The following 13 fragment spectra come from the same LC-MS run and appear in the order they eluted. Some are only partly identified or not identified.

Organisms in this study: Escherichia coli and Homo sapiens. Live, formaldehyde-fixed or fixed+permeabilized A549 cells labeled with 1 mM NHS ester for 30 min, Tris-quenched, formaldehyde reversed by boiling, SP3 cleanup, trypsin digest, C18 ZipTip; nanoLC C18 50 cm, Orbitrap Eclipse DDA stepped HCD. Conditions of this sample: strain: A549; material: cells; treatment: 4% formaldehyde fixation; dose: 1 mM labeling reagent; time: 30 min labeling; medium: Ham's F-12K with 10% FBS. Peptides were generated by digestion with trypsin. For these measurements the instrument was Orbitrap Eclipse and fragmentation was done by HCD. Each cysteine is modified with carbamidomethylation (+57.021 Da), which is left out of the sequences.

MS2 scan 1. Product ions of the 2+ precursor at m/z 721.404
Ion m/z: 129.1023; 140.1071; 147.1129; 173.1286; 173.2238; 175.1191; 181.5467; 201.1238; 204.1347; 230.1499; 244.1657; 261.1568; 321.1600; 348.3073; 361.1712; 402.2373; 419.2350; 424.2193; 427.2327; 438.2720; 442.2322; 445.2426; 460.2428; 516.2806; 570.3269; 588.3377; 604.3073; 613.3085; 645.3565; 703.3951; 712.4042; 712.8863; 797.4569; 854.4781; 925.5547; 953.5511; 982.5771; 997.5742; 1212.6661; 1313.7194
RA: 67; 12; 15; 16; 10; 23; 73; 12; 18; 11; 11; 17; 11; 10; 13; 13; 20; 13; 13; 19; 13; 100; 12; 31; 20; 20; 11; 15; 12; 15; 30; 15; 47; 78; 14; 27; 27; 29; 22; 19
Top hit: KTSATVGPK(+56.03)APSGGK
Est. probability: 90%
Next best: none
Bonds covered: 10 of 14 | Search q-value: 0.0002 | Taxon: Homo sapiens | Measured neutral mass: 1440.793 Da
Peak assignments:
445.2426 → y5
854.4781 → y9
129.1023 → y1-H2O
797.4569 → y8
516.2806 → y6
712.4042 → precursor-H2O++
997.5742 → b10
953.5511 → y10
1212.6661 → y13
588.3377 → b6
570.3269 → b6-H2O
438.2720 → VGPK(+56.03) internal
1313.7194 → y14
204.1347 → y2
261.1568 → y3
173.1286 → TV-CO internal
147.1129 → y1
427.2327 → y5-H2O
361.1712 → TSAT internal
645.3565 → b7
201.1238 → TV internal
230.1499 → b2

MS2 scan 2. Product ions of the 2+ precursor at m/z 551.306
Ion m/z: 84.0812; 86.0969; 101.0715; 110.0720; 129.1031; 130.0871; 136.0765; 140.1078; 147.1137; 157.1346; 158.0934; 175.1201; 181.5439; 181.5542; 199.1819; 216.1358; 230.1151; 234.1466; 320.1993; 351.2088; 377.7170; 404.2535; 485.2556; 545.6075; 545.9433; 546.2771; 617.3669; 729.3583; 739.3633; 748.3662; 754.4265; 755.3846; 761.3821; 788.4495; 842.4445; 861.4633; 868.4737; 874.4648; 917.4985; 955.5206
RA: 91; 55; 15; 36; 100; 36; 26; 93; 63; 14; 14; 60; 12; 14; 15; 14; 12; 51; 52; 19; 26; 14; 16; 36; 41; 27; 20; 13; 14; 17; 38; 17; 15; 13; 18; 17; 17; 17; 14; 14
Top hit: K(+56.03)YHNVGLSK
Est. probability: 85%
Next best: something else (prob. 15%)
Bonds covered: 7 of 8 | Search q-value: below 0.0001 | Taxon: Homo sapiens | Measured neutral mass: 1100.597 Da
Peak assignments:
129.1031 → y1-H2O
84.0812 → imm K-NH3
147.1137 → y1
86.0969 → imm L/I
320.1993 → a2
234.1466 → y2
754.4265 → y7
110.0720 → imm H
130.0871 → y1-NH3
377.7170 → y7++
136.0765 → imm Y
617.3669 → y6
755.3846 → b6
868.4737 → b7
485.2556 → b3
917.4985 → y8
216.1358 → y2-H2O
404.2535 → y4
157.1346 → a1

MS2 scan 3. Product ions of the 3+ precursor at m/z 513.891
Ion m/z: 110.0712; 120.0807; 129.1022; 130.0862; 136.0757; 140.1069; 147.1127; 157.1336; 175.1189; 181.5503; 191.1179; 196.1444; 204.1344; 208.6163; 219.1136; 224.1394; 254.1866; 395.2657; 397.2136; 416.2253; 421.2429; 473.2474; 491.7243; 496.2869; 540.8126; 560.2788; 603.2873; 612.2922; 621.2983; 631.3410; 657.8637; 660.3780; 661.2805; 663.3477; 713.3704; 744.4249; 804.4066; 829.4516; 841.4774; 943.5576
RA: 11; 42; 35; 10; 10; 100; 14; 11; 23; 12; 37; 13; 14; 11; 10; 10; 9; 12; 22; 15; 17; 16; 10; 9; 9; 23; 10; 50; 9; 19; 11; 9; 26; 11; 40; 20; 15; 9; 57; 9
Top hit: AFSSRS(+79.97)YTSGPGSR
Est. probability: 25%
Next best: AFSS(+79.97)RSYTSGPGSR (prob. 25%); AFSSRSYT(+79.97)SGPGSR (prob. 20%); AFS(+79.97)SRSYTSGPGSR (prob. 15%)
The fragments leave the site open.
Taxon: Homo sapiens | Measured neutral mass: 1538.651 Da
Peak assignments (best match):
612.2922 → y12-H3PO4++
120.0807 → imm F
191.1179 → a2
661.2805 → y12++
560.2788 → y6
175.1189 → y1
473.2474 → y5
416.2253 → y4
208.6163 → y4++
136.0757 → imm Y
219.1136 → b2

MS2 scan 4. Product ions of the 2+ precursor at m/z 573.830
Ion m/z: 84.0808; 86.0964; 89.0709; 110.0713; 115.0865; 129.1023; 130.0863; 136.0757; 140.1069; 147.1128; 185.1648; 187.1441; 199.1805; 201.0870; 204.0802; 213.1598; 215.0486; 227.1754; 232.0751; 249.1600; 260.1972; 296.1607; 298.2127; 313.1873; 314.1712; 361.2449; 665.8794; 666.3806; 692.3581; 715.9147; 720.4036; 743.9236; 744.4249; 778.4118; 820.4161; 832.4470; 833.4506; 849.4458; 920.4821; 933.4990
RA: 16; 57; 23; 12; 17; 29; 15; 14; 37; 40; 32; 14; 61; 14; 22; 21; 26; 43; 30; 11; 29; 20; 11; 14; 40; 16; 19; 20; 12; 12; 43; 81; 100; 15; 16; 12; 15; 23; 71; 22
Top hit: ILAEGGGAK(+56.03)FK
Est. probability: 40%
Next best: something else (prob. 60%)
Measured neutral mass: 1145.645 Da
Peak assignments:
920.4821 → y9
199.1805 → a2
86.0964 → imm L/I
227.1754 → b2
720.4036 → y7
147.1128 → y1
314.1712 → LAE internal
129.1023 → y1-H2O
849.4458 → y8
296.1607 → LAE-H2O internal
84.0808 → imm K-NH3
130.0863 → y1-NH3
313.1873 → GAK(+56.03) internal
298.2127 → b3

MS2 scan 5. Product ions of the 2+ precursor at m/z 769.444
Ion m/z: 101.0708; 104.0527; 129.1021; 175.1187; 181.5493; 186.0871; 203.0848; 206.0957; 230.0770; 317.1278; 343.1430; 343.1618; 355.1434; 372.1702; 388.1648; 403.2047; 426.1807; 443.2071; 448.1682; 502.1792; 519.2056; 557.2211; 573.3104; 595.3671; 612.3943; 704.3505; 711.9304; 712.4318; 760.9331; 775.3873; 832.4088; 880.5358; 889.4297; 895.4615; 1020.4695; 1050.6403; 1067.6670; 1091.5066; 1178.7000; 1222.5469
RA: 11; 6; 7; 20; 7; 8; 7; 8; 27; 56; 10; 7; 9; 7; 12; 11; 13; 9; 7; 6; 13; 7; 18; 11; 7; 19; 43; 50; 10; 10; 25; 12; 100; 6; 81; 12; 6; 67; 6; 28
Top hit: DNIQGITK(+56.03)PAIRR
Est. probability: 90%
Next best: none
Bonds covered: 6 of 12 | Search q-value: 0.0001 | Taxon: Homo sapiens | Measured neutral mass: 1536.873 Da
Peak assignments:
712.4318 → y12++ isotope
711.9304 → y12++
230.0770 → b2
175.1187 → y1
1050.6403 → y9-NH3
880.5358 → y7-NH3
595.3671 → y5-NH3
101.0708 → imm Q
760.9331 → precursor-NH3++
612.3943 → y5
343.1618 → b3
1067.6670 → y9
1178.7000 → y10-NH3

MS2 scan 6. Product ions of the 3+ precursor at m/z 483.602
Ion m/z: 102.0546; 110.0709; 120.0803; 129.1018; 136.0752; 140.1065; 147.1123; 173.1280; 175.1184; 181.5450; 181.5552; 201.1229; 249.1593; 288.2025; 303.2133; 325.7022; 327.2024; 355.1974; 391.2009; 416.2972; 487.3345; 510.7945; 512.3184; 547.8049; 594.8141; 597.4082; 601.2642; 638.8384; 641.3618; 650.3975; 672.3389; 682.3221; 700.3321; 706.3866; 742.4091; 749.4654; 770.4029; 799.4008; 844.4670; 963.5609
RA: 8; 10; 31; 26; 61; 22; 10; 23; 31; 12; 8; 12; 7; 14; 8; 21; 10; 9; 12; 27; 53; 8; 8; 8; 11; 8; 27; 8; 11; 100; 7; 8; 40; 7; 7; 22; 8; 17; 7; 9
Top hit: TVT(-18.01)AMDVVYALKR
Est. probability: 85%
Next best: something else (prob. 15%)
Bonds covered: 10 of 12 | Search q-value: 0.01 | Taxon: Homo sapiens | Measured neutral mass: 1447.784 Da
Peak assignments:
650.3975 → y5
136.0752 → imm Y
487.3345 → y4
700.3321 → b7
175.1184 → y1
416.2972 → y3
601.2642 → b6
173.1280 → a2
749.4654 → y6
325.7022 → y5++
799.4008 → b8
201.1229 → b2
327.2024 → a4
355.1974 → b4
963.5609 → y8
547.8049 → y9++
303.2133 → y2
682.3221 → b7-H2O
672.3389 → a7

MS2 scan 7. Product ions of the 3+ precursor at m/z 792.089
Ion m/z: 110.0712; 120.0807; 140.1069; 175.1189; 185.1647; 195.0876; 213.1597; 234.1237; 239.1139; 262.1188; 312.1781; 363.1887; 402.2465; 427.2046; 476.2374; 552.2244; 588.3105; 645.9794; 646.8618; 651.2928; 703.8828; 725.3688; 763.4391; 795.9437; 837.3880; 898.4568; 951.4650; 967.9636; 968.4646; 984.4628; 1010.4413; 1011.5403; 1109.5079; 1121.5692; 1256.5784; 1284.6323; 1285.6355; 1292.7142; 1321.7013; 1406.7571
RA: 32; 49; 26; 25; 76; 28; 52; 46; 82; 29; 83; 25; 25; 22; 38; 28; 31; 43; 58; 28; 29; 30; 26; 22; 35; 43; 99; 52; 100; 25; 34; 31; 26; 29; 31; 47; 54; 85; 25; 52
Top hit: VLEEANQAINPK(+56.03)LMQLVDHR
Est. probability: 40%
Next best: something else (prob. 60%)
Measured neutral mass: 2373.245 Da
Peak assignments:
1292.7142 → y10
312.1781 → y2
185.1647 → a2
646.8618 → y10++
1406.7571 → y11
213.1597 → b2
898.4568 → y7
110.0712 → imm H
1011.5403 → y8
703.8828 → y11++
175.1189 → y1
795.9437 → y13++
427.2046 → y3

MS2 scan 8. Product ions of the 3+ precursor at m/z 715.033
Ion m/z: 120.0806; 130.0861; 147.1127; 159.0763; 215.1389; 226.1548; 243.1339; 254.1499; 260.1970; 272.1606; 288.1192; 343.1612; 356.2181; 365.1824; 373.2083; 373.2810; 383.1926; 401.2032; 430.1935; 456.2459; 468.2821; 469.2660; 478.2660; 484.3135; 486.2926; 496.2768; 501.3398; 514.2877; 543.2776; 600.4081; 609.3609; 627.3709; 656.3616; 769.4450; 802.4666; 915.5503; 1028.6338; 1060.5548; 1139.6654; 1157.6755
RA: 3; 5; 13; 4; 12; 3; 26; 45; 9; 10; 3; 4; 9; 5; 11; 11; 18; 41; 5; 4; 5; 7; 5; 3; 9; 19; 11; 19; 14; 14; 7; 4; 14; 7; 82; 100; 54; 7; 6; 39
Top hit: SSFYVN(+0.98)GLTLGGQK(+56.03)CSVIR
Est. probability: 40%
Next best: something else (prob. 60%)
Measured neutral mass: 2142.077 Da
Peak assignments:
1060.5548 → y9
120.0806 → imm F

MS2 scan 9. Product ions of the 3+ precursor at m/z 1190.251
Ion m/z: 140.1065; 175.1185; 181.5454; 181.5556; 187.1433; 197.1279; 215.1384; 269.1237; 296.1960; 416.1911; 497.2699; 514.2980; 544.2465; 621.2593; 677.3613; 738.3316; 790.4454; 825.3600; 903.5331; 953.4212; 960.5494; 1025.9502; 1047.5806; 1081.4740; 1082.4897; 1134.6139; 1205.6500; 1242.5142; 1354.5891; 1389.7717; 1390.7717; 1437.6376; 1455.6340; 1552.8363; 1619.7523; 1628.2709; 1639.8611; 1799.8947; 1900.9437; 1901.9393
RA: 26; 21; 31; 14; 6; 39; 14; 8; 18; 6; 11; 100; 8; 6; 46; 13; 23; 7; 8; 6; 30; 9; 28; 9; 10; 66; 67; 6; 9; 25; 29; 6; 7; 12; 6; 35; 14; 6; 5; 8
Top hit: ITVPGNFQGHSGAQCITCSYK(+56.03)ASSGLLYPLER at M+1
Est. probability: 40%
Next best: something else (prob. 60%)
Measured neutral mass: 3567.731 Da (M+1 peak)
Peak assignments:
514.2980 → y4
1205.6500 → y11
1134.6139 → y10
677.3613 → y5
197.1279 → b2-H2O
960.5494 → y8
1390.7717 → y12 isotope
1047.5806 → y9
1389.7717 → y12
790.4454 → y6
175.1185 → y1
296.1960 → b3-H2O
215.1384 → b2
1639.8611 → y14
1552.8363 → y13
497.2699 → y4-NH3
1081.4740 → b20-NH3++
269.1237 → PGN internal
903.5331 → y7
1901.9393 → y16 isotope
544.2465 → PGNFQ internal
1799.8947 → y15
187.1433 → a2
416.1911 → PGNF internal
1900.9437 → y16

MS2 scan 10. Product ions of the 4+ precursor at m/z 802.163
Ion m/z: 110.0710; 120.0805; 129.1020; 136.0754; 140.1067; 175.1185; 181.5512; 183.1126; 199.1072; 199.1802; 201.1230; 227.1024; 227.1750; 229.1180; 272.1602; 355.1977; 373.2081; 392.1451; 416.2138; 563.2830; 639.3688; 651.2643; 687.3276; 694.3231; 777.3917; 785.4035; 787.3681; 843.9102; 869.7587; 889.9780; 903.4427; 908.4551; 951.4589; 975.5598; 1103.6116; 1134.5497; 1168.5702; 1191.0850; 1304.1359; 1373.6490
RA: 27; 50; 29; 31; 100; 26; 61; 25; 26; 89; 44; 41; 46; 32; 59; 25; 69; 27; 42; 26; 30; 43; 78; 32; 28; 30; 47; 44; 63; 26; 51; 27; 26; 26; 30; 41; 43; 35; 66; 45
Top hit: LLSK(+56.03)TPELNLDQFHDKTPYTIMFGPDK at M+1
Est. probability: 30%
Next best: LLSKTPELNLDQFHDK(+56.03)TPYTIMFGPDK at M+1 (prob. 5%); something else (prob. 65%)
The fragments leave the site open.
Measured neutral mass: 3204.623 Da (M+1 peak)
Peak assignments (best match):
199.1802 → a2
373.2081 → SK(+56.03)T internal
120.0805 → imm F
227.1750 → b2
1168.5702 → y10
416.2138 → y4
694.3231 → y6
136.0754 → imm Y
129.1020 → y1-H2O
908.4551 → y8
110.0710 → imm H
563.2830 → y5
355.1977 → SK(+56.03)T-H2O internal

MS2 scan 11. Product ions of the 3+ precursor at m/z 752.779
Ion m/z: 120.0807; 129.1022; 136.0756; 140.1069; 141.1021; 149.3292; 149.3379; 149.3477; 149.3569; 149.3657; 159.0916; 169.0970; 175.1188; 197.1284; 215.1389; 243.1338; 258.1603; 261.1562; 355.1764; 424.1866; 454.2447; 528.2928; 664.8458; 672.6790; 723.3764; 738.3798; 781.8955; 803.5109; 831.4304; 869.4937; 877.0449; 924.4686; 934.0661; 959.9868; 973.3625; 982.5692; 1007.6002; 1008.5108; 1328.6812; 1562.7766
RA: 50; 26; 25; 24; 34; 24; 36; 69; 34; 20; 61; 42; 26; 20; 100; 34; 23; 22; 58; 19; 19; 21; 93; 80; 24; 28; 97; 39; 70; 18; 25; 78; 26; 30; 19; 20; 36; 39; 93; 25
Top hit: EIFNFVLKAIRPQIDLK(+56.03)R
Est. probability: 15%
Next best: EIFNFVLK(+56.03)AIRPQIDLKR (prob. 10%); something else (prob. 75%)
The fragments leave the site open.
Measured neutral mass: 2255.315 Da
Peak assignments (best match):
215.1389 → a2
120.0807 → imm F
803.5109 → y13++
1007.6002 → y16++
243.1338 → b2
175.1188 → y1
934.0661 → y15++
877.0449 → y14++

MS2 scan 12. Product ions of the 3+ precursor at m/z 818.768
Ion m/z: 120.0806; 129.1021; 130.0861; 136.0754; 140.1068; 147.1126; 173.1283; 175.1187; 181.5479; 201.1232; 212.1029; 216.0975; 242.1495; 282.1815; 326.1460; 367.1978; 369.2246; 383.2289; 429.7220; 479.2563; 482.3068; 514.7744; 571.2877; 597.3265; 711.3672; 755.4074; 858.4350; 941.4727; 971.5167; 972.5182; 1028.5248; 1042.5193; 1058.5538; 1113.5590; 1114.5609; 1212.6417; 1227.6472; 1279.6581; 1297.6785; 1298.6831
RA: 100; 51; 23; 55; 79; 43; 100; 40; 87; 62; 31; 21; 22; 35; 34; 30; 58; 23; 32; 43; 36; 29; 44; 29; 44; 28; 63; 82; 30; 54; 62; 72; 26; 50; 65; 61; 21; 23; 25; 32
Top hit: TVPK(+56.03)TVDNFVALATGEK(+56.03)GFGYK
Est. probability: 90%
Next best: none
Bonds covered: 10 of 21 | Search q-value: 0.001 | Taxon: Homo sapiens | Measured neutral mass: 2453.282 Da
Peak assignments:
120.0806 → imm F
173.1283 → a2
941.4727 → y8
1042.5193 → y9
1114.5609 → y10 isotope
201.1232 → b2
136.0754 → imm Y
129.1021 → y1-H2O
1113.5590 → y10
571.2877 → y5
711.3672 → PK(+56.03)TVDN internal
147.1126 → y1
282.1815 → PK(+56.03) internal
1298.6831 → y12 isotope
367.1978 → y3
597.3265 → PK(+56.03)TVD internal
755.4074 → y6
1058.5538 → b9
1297.6785 → y12
130.0861 → y1-NH3
1279.6581 → y12-H2O
383.2289 → PK(+56.03)T internal
242.1495 → K(+56.03)G internal
1227.6472 → precursor++

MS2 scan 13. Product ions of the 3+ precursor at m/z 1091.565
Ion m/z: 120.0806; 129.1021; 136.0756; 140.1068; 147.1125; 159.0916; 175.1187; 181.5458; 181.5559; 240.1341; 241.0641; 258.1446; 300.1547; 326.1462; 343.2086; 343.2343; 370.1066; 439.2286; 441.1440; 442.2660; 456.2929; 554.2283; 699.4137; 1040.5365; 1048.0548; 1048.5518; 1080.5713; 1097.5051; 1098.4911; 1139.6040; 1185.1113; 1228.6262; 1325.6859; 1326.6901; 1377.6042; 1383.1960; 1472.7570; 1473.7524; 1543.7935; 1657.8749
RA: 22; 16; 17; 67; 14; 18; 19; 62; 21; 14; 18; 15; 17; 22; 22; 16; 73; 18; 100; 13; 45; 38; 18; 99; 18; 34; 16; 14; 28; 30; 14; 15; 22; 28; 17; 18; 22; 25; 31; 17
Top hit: ISGIK(+56.03)DFSWSPGGNIIAFWVPEDKDIPAR at M+1
Est. probability: 40%
Next best: something else (prob. 60%)
Measured neutral mass: 3271.673 Da (M+1 peak)
Peak assignments:
1040.5365 → y9
456.2929 → y4
1048.5518 → y19++ isotope
1543.7935 → y13
1139.6040 → y10
1326.6901 → y11 isotope
1473.7524 → y12 isotope
120.0806 → imm F
326.1462 → PGGN internal
343.2086 → y3
1472.7570 → y12
1325.6859 → y11
175.1187 → y1
1048.0548 → y19++
159.0916 → imm W
699.4137 → y6
439.2286 → PGGNI internal
258.1446 → b3
240.1341 → b3-H2O
442.2660 → SGIK(+56.03) internal